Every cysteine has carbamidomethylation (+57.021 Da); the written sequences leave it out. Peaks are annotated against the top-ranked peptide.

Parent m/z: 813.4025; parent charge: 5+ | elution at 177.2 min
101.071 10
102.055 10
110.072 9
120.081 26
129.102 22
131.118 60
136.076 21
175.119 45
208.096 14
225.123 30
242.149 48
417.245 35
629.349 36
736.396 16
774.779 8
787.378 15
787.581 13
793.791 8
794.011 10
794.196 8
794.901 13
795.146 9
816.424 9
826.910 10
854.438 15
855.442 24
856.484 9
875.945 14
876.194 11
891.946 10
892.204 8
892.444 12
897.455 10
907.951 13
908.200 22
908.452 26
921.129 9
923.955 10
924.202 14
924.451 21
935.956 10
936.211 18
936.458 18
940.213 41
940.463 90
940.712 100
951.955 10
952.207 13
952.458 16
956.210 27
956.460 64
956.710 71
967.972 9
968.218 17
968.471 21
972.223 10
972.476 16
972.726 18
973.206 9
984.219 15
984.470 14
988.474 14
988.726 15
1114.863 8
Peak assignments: 175.119 y1; 417.245 y3; 629.349 y11(2+); 736.396 y13(2+); 816.424 y21(3+); 854.438 y22(3+); 897.455 y23(3+); 921.129 y24(3+); 242.149 b2; 225.123 b2-17; 101.071 Q immonium; 102.055 E immonium; 120.081 F immonium
Interpretation: LQEEM(ox)LQREEAENTLQSFRQDVDNASLARLDLER
P(correct): 90%
Alternatives: -
Chemical formula: C168H276N52O63S; Calculated monoisotopic mass: 4061.9712 Da; Protein: Vimentin (VIM, P08670); Protein's organism: Homo sapiens; Measured neutral mass: 4061.976 Da

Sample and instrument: Sampled organism(s): Homo sapiens. Experimental condition: material: peripheral blood mononuclear cells; treatment: inflammatory stimulation; extract: nuclear proteins; method: Q Exactive LC-MS/MS. Proteins were subjected to digestion with trypsin. Fragmentation technique: HCD.